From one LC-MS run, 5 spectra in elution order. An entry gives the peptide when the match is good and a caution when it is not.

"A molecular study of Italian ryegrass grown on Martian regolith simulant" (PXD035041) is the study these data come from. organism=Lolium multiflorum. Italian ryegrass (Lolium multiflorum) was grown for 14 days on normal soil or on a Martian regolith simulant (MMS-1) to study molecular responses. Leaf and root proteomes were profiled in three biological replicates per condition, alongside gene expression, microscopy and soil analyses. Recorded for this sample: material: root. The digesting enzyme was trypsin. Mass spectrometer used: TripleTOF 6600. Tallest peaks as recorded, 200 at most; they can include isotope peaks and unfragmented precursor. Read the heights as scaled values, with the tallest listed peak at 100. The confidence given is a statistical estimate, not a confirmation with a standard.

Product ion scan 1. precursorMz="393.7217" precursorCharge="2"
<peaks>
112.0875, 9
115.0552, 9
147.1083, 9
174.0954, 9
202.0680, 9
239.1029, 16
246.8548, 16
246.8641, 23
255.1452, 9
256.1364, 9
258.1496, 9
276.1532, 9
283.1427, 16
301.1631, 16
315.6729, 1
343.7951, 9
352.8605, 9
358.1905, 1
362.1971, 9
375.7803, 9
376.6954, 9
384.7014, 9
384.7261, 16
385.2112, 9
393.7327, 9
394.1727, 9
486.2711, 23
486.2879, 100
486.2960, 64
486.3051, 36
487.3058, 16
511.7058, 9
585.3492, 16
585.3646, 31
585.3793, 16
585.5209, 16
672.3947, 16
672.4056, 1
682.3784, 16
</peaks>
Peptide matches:
* NSVPLEK	very likely
Peak assignments: {"147.11": "y1", "258.15": "y2-18", "276.15": "y2", "283.14": "b3-18", "384.73": "precursor-18^2+", "385.21": "precursor-17^2+", "486.30": "y4", "487.31": "y4 isotope", "585.36": "y5", "672.39": "y6"}

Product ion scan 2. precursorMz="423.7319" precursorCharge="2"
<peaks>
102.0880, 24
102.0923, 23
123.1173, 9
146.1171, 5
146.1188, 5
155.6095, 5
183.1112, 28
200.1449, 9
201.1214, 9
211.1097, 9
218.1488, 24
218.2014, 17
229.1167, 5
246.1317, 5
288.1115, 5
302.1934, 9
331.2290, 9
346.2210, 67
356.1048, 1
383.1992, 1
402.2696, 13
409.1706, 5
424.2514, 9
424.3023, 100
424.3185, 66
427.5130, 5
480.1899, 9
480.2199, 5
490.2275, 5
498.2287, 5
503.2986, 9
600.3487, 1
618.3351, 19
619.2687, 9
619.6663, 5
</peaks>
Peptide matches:
* EVDTAIAK	very likely
Peak assignments: {"201.12": "a2", "211.11": "b2-18", "218.15": "y2", "229.12": "b2", "331.23": "y3", "402.27": "y4", "618.34": "y6"}

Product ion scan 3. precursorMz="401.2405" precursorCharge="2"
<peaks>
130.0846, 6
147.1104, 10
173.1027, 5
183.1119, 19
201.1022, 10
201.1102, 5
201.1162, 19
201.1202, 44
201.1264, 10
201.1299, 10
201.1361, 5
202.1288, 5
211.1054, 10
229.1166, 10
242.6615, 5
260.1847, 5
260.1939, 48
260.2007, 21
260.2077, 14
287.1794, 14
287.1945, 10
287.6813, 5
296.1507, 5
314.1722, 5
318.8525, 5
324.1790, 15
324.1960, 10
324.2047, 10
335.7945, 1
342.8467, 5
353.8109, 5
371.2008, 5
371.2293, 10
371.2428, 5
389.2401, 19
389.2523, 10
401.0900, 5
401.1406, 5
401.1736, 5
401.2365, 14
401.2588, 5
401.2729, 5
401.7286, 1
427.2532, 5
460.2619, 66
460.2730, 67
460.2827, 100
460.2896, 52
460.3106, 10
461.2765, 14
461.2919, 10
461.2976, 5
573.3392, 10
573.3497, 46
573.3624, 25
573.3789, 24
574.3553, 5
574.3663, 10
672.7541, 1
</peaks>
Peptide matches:
* EVIAELK	very likely
Peak assignments: {"130.08": "y1-17", "147.11": "y1", "201.13": "a2", "211.11": "b2-18", "229.12": "b2", "260.19": "y2", "287.18": "y5^2+", "287.68": "y5^2+ isotope", "314.17": "int(IAE)", "324.20": "b3-18", "371.23": "y3-18", "389.24": "y3", "401.24": "precursor^2+", "427.25": "int(IAEL)", "460.27": "y4", "573.36": "y5", "574.37": "y5 isotope"}

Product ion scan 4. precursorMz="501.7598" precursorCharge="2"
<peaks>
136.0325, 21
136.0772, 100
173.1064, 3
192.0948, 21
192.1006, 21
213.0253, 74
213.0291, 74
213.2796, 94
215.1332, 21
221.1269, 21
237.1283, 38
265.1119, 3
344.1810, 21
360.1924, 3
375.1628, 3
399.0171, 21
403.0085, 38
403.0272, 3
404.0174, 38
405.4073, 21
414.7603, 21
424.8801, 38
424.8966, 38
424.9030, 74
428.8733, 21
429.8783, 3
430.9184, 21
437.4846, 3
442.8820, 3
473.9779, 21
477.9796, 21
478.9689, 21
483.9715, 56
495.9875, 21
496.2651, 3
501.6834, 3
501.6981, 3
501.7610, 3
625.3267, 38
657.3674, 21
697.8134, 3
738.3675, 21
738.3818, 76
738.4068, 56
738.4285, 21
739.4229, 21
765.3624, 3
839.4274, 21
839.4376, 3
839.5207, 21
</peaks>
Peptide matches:
* YTIETFTK	likely
Peak assignments: {"136.08": "imm Y", "237.13": "a2", "265.11": "b2", "360.19": "b3-18", "496.27": "y4", "625.33": "y5", "738.41": "y6", "739.42": "y6 isotope", "839.44": "y7"}

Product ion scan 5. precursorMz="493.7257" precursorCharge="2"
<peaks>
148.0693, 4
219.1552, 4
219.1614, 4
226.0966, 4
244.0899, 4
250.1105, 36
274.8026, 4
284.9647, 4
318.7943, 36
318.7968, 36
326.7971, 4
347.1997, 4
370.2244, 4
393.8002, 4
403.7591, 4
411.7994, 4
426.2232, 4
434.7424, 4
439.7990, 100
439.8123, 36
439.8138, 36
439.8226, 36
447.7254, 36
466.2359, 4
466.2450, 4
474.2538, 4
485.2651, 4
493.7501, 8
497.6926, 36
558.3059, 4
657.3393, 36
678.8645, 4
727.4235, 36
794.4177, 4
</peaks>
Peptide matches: not identified